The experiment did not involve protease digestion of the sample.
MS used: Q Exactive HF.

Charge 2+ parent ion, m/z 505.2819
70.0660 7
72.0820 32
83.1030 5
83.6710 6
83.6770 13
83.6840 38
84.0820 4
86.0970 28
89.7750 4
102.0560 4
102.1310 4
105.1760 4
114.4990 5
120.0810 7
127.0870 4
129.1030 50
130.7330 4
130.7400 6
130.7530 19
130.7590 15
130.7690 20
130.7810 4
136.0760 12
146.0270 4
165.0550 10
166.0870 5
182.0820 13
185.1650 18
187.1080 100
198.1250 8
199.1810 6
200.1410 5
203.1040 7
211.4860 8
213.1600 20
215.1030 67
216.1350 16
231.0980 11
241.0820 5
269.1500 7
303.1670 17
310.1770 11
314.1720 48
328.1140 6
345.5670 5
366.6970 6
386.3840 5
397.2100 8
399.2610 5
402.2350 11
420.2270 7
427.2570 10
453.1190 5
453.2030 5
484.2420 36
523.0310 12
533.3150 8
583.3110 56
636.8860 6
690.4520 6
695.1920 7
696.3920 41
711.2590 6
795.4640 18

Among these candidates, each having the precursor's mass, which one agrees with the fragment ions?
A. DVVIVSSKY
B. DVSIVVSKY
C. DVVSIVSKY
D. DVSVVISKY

A, DVVIVSSKY. Ion matches (b and y): 10 for A, 5 for B, 7 for C and 5 for D.

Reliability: near certain
Peak labels:
182.0820 → y_1
310.1770 → y_2
397.2100 → y_3
484.2420 → y_4
583.3110 → y_5
696.3920 → y_6
795.4640 → y_7
215.1030 → b_2
314.1720 → b_3
427.2570 → b_4
187.1080 → a_2
399.2610 → a_4
185.1650 → int. VI-CO
198.1250 → int. SK-H2O
213.1600 → int. VI
216.1350 → int. SK
303.1670 → int. SSK
402.2350 → int. VSSK
72.0820 → Imm-V
84.0820 → Imm-K-NH3
86.0970 → Imm-L/I
136.0760 → Imm-Y